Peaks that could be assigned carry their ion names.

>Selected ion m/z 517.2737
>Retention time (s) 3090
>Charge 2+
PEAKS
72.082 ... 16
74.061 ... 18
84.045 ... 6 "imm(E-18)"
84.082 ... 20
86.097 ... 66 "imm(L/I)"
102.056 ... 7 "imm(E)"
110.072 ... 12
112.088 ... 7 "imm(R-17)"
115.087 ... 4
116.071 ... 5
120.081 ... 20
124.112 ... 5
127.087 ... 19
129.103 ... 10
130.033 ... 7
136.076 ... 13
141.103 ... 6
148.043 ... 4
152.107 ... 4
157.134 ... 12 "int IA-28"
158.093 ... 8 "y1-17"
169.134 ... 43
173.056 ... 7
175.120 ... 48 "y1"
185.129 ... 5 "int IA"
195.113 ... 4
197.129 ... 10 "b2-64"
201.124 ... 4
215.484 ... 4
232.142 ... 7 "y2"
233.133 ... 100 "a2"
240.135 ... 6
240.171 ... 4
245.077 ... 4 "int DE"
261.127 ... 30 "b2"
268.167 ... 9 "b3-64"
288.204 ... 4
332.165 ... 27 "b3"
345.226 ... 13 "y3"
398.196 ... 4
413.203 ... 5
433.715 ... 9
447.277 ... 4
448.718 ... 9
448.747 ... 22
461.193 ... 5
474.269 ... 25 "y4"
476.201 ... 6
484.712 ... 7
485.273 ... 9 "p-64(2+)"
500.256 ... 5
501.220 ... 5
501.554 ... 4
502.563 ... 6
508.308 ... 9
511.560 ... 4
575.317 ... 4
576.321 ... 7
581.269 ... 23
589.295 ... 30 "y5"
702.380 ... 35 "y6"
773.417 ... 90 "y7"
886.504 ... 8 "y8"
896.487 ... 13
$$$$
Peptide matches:
1. M[Oxidation]IAIDELGR (99%)
Mods: oxidation on M1 | Formula: C43H76N12O15S | Monoisotopic mass: 1032.5274 Da | Backbone bonds with an ion: 8 of 8 | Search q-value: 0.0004 | Protein match: Phosphoglucosamine mutase (glmM, Q6LYB4) | Protein's organism: Methanococcus maripaludis | Precursor neutral mass: 1032.533 Da

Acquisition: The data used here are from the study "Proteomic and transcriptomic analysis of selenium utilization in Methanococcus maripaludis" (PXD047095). The sample comes from Methanococcus maripaludis. Recorded for this sample: strain: JJ (DSM 2067); genome: CP026606; material: cells; medium: McSe medium. The digestion used trypsin. Data were collected with HCD fragmentation on Q Exactive.